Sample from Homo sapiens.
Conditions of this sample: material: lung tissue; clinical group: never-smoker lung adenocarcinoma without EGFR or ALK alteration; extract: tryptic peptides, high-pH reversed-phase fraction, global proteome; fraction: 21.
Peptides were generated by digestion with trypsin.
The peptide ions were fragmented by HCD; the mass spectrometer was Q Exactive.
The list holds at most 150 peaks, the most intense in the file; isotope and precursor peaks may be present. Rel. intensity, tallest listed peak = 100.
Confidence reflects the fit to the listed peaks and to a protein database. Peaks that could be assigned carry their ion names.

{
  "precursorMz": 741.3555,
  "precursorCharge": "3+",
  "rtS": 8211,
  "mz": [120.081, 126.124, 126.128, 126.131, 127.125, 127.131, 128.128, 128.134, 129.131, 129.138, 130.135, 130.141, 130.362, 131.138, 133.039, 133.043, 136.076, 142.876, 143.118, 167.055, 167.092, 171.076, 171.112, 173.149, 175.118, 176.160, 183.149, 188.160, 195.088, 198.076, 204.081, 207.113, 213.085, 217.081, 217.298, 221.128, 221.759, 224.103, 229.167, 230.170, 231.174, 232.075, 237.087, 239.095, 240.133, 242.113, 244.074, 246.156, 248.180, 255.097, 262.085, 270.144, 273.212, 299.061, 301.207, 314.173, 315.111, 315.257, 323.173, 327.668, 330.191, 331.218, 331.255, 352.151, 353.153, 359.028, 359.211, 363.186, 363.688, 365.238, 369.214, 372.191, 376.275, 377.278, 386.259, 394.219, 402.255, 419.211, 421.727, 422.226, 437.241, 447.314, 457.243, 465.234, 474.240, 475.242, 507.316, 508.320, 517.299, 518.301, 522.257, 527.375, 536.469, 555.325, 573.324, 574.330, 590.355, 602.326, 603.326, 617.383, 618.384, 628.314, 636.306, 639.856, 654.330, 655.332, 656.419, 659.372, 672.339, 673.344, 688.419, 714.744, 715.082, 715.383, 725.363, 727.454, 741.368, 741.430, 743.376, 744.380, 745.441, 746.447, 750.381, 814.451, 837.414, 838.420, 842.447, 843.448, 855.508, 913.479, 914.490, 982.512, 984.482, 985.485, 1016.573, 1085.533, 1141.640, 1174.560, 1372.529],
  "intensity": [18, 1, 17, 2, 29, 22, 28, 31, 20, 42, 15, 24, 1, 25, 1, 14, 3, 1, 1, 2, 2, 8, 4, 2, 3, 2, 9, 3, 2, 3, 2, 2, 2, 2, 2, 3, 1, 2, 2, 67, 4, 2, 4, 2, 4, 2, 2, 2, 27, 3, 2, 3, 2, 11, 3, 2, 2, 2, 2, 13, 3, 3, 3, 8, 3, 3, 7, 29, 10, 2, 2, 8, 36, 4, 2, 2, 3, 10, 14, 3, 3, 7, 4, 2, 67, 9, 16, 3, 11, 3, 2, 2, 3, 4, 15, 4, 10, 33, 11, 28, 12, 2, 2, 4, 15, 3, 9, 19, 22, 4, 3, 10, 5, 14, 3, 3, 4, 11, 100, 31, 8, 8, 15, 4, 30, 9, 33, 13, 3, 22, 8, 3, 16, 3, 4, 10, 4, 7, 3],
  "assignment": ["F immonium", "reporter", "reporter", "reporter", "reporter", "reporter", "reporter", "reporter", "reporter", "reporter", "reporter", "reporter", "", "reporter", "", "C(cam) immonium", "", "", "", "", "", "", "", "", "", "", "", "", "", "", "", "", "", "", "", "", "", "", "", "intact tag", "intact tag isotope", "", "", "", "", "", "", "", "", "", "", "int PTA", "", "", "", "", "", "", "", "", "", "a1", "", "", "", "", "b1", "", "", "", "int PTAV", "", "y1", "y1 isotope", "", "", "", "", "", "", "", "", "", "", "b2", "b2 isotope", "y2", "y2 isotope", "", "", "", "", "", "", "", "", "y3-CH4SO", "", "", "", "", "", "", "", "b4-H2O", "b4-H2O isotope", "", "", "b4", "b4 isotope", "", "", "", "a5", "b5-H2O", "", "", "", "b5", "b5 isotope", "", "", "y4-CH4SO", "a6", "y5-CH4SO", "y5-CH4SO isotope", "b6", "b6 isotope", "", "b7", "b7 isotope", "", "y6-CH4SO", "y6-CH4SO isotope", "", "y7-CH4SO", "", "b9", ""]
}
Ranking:
1) [TMT6plex]-EDPTAVAC[Carbamidomethyl]TFSC[Carbamidomethyl]M[Oxidation]MK[TMT6plex] [very likely]
Modified residues: a TMT 6/10/11-plex tag on the N-terminus, carbamidomethylation on C8, carbamidomethylation on C12, oxidation on M13 and a TMT 6/10/11-plex tag on K15 | Formula: C87[13C]8H154N20[15N]2O30S4 | Calculated monoisotopic mass: 2221.0293 Da | Mass error: +6.9 ppm | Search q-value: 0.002 | Protein: Coatomer subunit gamma-1 (COPG1, Q9Y678) | Position in protein: 715-729 | Protein's organism: Homo sapiens